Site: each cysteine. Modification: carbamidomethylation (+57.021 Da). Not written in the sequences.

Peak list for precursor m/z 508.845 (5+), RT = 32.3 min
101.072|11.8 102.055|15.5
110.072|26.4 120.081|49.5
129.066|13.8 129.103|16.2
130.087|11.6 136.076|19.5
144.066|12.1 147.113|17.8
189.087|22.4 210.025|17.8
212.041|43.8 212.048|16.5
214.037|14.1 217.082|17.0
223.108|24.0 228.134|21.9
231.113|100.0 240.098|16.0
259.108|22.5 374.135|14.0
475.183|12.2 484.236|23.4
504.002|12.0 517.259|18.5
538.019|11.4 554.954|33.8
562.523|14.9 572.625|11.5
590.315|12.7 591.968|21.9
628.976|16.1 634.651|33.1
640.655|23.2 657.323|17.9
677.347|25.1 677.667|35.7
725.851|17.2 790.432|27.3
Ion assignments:
- 101.072: Imm-Q
- 102.055: a1
- 110.072: Imm-H
- 120.081: Imm-F
- 129.103: y1-18
- 130.087: y1-17
- 147.113: y1
- 259.108: b2-18
- 374.135: b3-18
- 475.183: b4-18
- 484.236: y12^3+
- 517.259: y13^3+
- 554.954: y14^3+
- 640.655: y16^3+
- 657.323: y11^2+
- 725.851: y12^2+
Proposed peptide: EFDTQEQLVHHINNDHIHGEK (90%)
Chemical formula: C109H162N34O37
Calculated mass: 2539.1840 Da
Share of listed intensity explained: 37%
Protein match: Transcriptional activator GLI3 (GLI3, P10071)
Neutral mass: 2539.189 Da
Order not shown by the fragments: E1-Q5, E6-Q7, H11-E20

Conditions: In terms of species, the sample is from Homo sapiens. Experimental condition: strain: U2OS; material: cells; method: Q Exactive HF; fraction: F2. The digestion used trypsin. The fragments were produced by HCD.